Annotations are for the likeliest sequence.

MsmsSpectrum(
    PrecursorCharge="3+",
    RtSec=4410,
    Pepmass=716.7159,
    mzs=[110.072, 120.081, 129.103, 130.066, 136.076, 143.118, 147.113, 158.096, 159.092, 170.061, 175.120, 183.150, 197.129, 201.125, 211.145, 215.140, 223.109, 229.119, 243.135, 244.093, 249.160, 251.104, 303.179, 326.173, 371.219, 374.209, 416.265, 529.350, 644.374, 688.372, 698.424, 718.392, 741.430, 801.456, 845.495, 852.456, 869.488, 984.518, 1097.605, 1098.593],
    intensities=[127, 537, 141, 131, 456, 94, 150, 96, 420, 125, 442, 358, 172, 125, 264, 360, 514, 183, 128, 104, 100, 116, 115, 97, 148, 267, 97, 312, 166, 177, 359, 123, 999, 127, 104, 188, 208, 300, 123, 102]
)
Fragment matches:
ion	m/z
y(6)	741.43
a(2)	223.11
immonium Y	136.08
y(1)	175.12
internal-PI-CO	183.15
y(4)	529.35
y(8)	984.52
internal-YPI	374.21
internal-PI	211.15
y(7)	869.49
y(7)-NH3	852.46
internal-LD	229.12
y(5)	644.37
y(6)²⁺	371.22
internal-LD-CO	201.13
y(9)	1097.61
b(2)	251.10
y(2)	303.18
internal-DQ	244.09
internal-PDL	326.17
y(3)	416.27
Best candidate: SYPIYIGSGLLDQPDLLQR
Assignment confidence: 0.99
Calculated mass: 2147.1263 Da
Precursor error: -0.2 ppm
Matched intensity: 61%
Backbone bonds with an ion: 10 of 18
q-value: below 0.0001
Residues the ladder does not order: S1-Y2, P3-L10

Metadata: Proteolytic enzyme: trypsin. Precursor fragmentation: HCD.